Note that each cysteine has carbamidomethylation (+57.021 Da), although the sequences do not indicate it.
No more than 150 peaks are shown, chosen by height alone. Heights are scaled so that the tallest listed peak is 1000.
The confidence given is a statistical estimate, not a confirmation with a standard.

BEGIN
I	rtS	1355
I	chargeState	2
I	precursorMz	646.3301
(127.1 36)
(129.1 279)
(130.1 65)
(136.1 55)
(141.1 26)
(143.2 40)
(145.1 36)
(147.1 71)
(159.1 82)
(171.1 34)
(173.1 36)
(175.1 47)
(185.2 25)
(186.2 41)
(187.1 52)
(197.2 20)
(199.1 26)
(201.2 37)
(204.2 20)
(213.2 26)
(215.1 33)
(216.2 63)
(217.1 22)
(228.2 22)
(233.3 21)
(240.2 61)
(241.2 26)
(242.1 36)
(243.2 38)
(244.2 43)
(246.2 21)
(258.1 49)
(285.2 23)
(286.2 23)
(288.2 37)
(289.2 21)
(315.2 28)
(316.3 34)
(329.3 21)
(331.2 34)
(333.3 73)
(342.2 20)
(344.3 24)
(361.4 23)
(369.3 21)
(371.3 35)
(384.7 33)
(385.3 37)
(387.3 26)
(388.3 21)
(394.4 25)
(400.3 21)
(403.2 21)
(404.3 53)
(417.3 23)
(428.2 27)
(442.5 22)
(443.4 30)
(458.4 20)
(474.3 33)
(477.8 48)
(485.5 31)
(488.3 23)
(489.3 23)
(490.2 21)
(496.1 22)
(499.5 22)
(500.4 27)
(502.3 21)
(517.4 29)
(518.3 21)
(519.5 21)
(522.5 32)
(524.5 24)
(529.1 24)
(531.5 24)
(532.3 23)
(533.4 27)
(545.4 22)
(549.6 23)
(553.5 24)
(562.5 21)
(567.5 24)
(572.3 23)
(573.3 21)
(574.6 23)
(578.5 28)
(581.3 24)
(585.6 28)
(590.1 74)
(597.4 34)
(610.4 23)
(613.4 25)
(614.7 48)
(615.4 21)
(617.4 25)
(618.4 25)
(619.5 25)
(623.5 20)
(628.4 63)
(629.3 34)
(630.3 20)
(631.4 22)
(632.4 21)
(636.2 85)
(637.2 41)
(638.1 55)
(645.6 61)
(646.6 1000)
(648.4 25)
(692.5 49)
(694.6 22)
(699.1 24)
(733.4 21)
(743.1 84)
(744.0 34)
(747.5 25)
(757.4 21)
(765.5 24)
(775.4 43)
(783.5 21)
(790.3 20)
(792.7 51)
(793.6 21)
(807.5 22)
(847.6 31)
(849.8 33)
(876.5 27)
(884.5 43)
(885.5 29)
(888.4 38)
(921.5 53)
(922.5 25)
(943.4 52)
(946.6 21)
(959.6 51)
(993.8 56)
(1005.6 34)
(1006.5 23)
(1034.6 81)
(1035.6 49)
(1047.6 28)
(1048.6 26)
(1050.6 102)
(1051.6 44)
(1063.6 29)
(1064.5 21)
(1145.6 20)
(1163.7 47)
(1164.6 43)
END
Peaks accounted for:
129.1,y1-H2O
147.1,y1
159.1,immonium W
240.2,b2-H2O
258.1,b2
316.3,y2-NH3
333.3,y2
387.3,y3-NH3
404.3,y3
500.4,y4-NH3
517.4,y4
545.4,b5
747.5,y6
757.4,b7-H2O
775.4,b7
876.5,y7
888.4,b8
959.6,b9
1034.6,y9
1035.6,y9 isotope
1163.7,y10
1164.6,y10 isotope
First choice: KESAETEIAWK
Confidence in the match: high
PTMs: none
Precursor mass error: +0.1 ppm
Bond coverage: 8 of 10
From protein: Gelsolin-like domain-containing protein (A0A913XRI9)
Protein positions: 30-40
Residues the ladder does not order: S3-A4, T6-E7

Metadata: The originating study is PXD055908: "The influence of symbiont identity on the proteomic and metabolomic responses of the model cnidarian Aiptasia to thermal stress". The sample was taken from Exaiptasia diaphana. Sample conditions: material: host tissue fraction (symbionts removed). For digestion, trypsin was used. Instrument and fragmentation method: Orbitrap Fusion Lumos, HCD. Fragments were measured at unit resolution, so match them within 0.5 m/z.